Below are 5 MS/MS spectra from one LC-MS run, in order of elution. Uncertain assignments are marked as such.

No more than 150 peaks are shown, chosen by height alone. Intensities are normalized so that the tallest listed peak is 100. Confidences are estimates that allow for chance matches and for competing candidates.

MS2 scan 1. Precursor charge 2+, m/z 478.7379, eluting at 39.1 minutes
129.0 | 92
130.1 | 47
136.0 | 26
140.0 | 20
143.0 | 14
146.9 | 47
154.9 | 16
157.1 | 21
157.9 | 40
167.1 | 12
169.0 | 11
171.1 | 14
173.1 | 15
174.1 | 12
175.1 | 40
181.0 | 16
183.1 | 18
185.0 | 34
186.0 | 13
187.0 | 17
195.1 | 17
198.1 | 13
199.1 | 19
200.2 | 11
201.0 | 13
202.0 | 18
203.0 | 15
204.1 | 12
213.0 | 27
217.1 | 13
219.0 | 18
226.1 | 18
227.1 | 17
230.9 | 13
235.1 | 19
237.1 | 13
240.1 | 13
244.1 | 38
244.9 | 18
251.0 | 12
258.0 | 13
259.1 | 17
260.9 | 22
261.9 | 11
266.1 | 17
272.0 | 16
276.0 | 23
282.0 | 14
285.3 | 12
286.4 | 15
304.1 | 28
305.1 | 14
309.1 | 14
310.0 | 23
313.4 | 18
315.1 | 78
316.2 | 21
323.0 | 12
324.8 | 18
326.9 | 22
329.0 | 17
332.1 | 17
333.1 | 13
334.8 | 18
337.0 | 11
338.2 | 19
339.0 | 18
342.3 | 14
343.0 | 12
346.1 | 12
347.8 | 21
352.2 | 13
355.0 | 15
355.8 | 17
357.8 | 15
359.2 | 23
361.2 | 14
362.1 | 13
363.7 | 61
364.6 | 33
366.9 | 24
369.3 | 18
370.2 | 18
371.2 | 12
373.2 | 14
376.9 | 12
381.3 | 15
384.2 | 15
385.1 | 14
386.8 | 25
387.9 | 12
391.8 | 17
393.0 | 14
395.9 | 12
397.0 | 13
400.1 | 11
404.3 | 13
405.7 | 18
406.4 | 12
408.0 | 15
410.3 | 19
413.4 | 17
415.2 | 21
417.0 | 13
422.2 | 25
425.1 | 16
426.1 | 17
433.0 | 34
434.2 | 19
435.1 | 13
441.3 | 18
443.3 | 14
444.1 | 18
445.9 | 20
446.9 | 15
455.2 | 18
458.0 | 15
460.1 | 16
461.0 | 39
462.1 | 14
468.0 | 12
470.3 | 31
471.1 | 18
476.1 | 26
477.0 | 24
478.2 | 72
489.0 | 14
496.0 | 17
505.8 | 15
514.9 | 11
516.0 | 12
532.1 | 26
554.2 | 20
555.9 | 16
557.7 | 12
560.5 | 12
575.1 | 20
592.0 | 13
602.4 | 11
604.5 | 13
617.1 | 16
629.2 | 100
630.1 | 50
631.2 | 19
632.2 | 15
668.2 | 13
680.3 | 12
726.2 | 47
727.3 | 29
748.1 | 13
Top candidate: ETPPVEER
P(correct): 99%
Theoretical neutral mass: 955.4611 Da | Share of listed intensity explained: 18% | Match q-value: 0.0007 | Neutral mass: 955.461 Da | Residues the ladder does not order: E1-T2
Fragment assignments:
- 629.2: y5
- 315.1: y5++
- 363.7: y6++
- 630.1: y5 iso1
- 726.2: y6
- 175.1: y1
- 433.0: y3
- 727.3: y6 iso1
- 304.1: y2
- 532.1: y4
- 310.0: b3-H2O
- 425.1: b4
- 230.9: b2

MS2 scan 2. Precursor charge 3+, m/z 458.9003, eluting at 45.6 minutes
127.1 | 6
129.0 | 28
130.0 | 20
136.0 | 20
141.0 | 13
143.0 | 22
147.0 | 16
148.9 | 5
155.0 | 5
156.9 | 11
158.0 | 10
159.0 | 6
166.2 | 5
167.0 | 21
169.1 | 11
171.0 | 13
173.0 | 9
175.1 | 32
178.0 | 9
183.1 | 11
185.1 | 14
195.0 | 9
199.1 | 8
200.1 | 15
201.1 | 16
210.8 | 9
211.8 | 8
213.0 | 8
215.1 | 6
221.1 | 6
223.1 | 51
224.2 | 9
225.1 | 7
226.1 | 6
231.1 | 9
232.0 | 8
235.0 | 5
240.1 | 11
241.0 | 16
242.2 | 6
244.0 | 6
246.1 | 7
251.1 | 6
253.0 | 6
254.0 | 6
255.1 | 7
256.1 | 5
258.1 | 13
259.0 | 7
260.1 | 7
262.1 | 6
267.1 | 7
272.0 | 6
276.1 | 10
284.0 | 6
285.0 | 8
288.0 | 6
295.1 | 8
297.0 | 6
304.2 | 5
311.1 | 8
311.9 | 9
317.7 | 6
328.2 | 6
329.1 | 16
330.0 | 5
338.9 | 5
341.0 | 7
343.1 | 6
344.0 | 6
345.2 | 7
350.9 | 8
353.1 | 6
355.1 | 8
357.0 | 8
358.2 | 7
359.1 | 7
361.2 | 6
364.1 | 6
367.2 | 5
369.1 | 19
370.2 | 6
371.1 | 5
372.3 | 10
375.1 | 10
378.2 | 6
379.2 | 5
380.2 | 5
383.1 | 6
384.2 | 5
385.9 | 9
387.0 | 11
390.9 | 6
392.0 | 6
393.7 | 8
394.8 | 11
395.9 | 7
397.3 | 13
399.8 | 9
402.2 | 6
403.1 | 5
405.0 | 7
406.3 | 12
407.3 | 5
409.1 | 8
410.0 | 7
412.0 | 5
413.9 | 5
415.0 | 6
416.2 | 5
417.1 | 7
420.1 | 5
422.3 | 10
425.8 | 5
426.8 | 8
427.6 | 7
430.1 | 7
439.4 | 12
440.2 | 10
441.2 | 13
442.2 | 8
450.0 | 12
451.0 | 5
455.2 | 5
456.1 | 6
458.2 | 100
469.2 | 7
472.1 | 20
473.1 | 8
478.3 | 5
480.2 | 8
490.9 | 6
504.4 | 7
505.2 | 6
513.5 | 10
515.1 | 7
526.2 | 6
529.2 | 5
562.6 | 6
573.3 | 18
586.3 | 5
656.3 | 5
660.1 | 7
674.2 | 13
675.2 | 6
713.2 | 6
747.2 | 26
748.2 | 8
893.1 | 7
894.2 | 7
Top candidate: QTDVAAEVKNDGK
P(correct): 55%
Alternatives: SYPASGHTTPLSR via the M+1 peak 10%
Neutral mass: 1373.679 Da
Fragment assignments, assuming the first:
- 129.0: y1-H2O
- 472.1: b9++
- 573.3: y11++
- 147.0: y1
- 345.2: b3

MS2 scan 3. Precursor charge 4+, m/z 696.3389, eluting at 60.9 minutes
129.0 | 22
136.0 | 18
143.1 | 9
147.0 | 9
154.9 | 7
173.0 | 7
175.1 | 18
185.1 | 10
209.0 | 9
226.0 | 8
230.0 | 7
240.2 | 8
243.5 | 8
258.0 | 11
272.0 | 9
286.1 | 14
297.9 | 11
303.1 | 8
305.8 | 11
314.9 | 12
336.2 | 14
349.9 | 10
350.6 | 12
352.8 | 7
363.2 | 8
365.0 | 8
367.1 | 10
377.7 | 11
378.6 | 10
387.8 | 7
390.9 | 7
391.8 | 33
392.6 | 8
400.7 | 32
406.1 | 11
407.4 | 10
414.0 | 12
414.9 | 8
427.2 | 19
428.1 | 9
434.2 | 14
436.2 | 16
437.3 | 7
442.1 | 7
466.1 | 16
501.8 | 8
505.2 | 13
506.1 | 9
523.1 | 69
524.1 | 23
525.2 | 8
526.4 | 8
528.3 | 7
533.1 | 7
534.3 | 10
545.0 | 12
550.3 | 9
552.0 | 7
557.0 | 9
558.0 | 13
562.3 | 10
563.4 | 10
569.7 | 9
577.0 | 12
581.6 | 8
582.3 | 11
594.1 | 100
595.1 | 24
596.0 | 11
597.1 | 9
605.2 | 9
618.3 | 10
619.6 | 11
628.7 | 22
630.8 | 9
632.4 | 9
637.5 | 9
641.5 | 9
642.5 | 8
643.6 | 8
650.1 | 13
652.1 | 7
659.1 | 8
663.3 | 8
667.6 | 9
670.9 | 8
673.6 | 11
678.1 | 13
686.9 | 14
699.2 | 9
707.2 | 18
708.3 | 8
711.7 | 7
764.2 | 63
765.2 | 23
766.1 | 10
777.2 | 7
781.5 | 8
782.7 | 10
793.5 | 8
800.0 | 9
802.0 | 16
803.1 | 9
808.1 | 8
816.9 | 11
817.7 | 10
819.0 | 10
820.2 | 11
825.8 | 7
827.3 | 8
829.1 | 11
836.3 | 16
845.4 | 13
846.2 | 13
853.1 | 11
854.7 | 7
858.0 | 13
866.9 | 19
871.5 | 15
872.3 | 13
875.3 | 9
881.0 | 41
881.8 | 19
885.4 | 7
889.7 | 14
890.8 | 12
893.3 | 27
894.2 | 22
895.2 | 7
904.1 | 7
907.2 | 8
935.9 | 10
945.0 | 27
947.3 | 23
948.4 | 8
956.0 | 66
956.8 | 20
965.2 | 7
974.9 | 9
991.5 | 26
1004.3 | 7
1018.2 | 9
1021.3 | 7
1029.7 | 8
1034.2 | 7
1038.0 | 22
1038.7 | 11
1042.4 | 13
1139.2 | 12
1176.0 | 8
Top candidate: AGPAHAGHTAPMRPSYSAQEGLAGYQR via the M+1 peak
P(correct): 90%
Theoretical neutral mass: 2780.3201 Da | Share of listed intensity explained: 37% | Neutral mass: 2781.326 Da (M+1 peak) | Residues the ladder does not order: A1-G2, A4-A6, G7-H8, P11-Y16, Y25-R27
Fragment assignments:
- 594.1: y5
- 523.1: y4
- 956.0: y17++
- 764.2: y7
- 881.0: b18++
- 400.7: b9++
- 893.3: y8
- 945.0: b19++
- 991.5: y18++
- 595.1: y5 iso1
- 765.2: y7 iso1
- 524.1: y4 iso1
- 129.0: b2
- 1038.0: b21++
- 707.2: y6
- 136.0: immonium Y
- 802.0: b16++
- 436.2: b10++
- 466.1: y3
- 505.2: b6 or y4-H2O
- 845.4: b17++
- 1139.2: y21++
- 875.3: y8-H2O
- 699.2: b8
- 708.3: y6 iso1
- 226.0: b3
- 1004.3: y9-NH3
- 1021.3: y9

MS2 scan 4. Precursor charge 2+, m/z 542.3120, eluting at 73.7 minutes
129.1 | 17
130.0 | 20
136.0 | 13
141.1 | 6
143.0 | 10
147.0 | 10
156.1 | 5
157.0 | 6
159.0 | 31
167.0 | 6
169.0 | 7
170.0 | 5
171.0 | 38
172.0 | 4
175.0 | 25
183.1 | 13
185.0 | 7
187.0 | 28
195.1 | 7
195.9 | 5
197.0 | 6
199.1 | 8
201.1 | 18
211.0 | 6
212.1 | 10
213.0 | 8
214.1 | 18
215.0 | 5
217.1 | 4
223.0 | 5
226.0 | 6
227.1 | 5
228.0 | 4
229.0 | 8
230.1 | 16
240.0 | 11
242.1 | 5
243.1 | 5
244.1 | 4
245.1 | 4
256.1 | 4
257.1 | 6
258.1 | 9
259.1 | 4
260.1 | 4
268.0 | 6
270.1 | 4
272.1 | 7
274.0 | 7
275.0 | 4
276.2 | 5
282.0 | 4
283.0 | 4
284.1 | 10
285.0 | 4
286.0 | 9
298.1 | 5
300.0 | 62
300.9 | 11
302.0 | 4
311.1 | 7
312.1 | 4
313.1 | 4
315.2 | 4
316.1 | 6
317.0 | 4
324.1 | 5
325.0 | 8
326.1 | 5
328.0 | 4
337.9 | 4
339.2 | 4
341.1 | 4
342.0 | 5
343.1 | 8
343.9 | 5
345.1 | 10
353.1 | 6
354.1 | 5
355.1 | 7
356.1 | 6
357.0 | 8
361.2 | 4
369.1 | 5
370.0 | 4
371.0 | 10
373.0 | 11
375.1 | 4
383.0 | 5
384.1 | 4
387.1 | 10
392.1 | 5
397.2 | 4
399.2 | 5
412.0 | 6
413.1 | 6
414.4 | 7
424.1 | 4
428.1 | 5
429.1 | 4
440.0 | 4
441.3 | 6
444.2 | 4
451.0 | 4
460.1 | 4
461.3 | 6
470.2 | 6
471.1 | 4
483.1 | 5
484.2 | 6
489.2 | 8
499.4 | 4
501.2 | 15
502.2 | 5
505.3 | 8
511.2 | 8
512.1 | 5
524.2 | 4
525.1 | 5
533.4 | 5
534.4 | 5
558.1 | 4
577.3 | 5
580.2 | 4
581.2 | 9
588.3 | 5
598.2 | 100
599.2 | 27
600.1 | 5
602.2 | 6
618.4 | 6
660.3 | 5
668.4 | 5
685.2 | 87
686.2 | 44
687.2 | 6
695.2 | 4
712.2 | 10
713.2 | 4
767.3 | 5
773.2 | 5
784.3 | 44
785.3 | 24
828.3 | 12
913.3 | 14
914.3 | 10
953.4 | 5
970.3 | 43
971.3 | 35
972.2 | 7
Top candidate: LSVGKDSHLK
P(correct): 99%
Theoretical neutral mass: 1082.6084 Da | Share of listed intensity explained: 22% | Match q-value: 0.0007 | Neutral mass: 1082.609 Da | Residues the ladder does not order: H8-L9
Fragment assignments:
- 300.0: b3 or y5++
- 784.3: y7
- 970.3: y9
- 599.2: y5
- 785.3: y7 iso1
- 130.0: y1-NH3
- 201.1: b2
- 129.1: y1-H2O
- 183.1: b2-H2O
- 147.0: y1
- 581.2: y5-H2O
- 357.0: b4
- 272.1: a3
- 484.2: y4
- 767.3: y7-NH3
- 242.1: y2-H2O
- 397.2: y3

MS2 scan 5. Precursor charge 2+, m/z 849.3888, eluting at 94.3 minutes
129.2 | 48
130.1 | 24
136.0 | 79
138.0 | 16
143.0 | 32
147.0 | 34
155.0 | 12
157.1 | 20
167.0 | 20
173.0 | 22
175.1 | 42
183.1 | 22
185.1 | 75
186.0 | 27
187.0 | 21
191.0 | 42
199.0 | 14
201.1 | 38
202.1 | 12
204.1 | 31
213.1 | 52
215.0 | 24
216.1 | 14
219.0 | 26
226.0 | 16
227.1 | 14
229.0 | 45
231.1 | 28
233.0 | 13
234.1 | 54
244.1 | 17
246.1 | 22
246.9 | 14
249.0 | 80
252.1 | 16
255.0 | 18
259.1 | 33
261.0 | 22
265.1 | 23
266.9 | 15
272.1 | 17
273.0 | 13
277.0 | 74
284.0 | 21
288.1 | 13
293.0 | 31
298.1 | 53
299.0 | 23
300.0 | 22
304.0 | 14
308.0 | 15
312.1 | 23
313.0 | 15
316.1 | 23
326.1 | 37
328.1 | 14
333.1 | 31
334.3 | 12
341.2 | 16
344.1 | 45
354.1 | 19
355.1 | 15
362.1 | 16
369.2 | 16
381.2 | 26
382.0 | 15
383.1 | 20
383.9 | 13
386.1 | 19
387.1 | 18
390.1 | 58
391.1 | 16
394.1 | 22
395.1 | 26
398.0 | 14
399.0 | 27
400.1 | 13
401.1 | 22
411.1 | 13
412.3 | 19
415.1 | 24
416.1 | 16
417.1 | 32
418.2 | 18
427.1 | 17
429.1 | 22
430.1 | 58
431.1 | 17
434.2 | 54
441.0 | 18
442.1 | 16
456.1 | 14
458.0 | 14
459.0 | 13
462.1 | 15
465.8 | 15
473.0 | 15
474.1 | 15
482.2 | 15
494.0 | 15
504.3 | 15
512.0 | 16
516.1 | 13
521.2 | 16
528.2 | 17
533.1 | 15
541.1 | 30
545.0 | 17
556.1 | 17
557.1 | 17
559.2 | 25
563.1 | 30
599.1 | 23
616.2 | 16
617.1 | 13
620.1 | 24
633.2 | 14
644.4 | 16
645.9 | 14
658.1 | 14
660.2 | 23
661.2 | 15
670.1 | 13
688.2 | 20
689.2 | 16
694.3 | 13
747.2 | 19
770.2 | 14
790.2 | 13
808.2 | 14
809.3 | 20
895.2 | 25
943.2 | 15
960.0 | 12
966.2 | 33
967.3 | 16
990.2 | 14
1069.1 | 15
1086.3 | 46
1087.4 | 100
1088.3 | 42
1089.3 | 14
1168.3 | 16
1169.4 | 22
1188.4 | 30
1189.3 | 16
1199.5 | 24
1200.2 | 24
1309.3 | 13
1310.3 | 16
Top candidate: M[+15.9949]EINDLASNMETVSK
P(correct): 99%
Theoretical neutral mass: 1696.7648 Da | Share of listed intensity explained: 15% | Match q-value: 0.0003 | Neutral mass: 1696.763 Da | Residues the ladder does not order: M1-E2, D5-N9
Fragment assignments:
- 249.0: a2
- 277.0: b2
- 390.1: b3
- 434.2: y4
- 234.1: y2
- 147.0: y1
- 259.1: b2-H2O
- 333.1: y3
- 563.1: y5
- 316.1: y3-NH3
- 391.1: b3 iso1
- 362.1: a3
- 504.3: b4
- 694.3: y6

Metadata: Sample organism: Homo sapiens. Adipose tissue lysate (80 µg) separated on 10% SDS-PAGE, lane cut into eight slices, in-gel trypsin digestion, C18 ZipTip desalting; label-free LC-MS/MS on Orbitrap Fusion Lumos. Experimental condition: run type: fraction series; material: subcutaneous adipose tissue; fraction: gel slice 1. Cleavage enzyme: trypsin. Acquired on Orbitrap Fusion Lumos. MS2 resolution: low (0.5 m/z tolerance).